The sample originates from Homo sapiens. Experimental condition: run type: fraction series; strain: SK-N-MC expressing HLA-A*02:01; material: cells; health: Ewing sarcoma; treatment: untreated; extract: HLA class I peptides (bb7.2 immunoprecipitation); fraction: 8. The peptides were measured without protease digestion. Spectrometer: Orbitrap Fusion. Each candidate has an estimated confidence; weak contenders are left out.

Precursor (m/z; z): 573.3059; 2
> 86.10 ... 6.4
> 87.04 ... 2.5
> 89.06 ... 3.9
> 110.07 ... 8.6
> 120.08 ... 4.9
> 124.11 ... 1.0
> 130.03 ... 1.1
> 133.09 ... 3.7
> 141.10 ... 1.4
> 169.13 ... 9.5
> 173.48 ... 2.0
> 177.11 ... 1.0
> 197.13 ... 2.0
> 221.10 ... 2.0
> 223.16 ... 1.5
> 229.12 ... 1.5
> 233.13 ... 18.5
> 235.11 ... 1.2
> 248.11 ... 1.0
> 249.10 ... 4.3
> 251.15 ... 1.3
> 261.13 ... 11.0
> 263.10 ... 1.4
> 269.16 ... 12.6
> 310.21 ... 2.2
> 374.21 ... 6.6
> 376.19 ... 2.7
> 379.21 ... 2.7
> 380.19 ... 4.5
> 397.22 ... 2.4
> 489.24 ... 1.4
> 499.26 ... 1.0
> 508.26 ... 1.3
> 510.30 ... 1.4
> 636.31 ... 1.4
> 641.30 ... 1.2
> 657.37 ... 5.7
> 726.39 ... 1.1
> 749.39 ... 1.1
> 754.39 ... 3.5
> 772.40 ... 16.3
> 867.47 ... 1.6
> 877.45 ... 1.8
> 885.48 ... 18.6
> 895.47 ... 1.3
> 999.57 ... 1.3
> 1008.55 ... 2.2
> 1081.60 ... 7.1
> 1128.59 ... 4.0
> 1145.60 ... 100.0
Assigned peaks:
269.16,y2 +HI
397.22,y3 +Q
510.30,y4 +I
657.37,y5 +F
772.40,y6 +D
885.48,y7 +L
261.13,b2 +M[Oxidation]L
374.21,b3 +L
489.24,b4 +D
636.31,b5 +F
749.39,b6 +I
877.45,b7 +Q
251.15,y2-H2O
379.21,y3-H2O
380.19,y3-NH3
754.39,y6-H2O
867.47,y7-H2O
197.13,b2-CH4SO
310.21,b3-CH4SO
233.13,a2
1145.60,p
229.12,internal-LD
235.11,internal-DF-CO
263.10,internal-DF
376.19,internal-LDF
86.10,immonium L/I
110.07,immonium H
120.08,immonium F
Possible sequences:
1. M[Oxidation]LLDFIQHI (very strong)
Modified residues: oxidation on M1
Formula: C53H84N12O14S
Cleavages seen: 6 of 8
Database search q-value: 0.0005
Species: Homo sapiens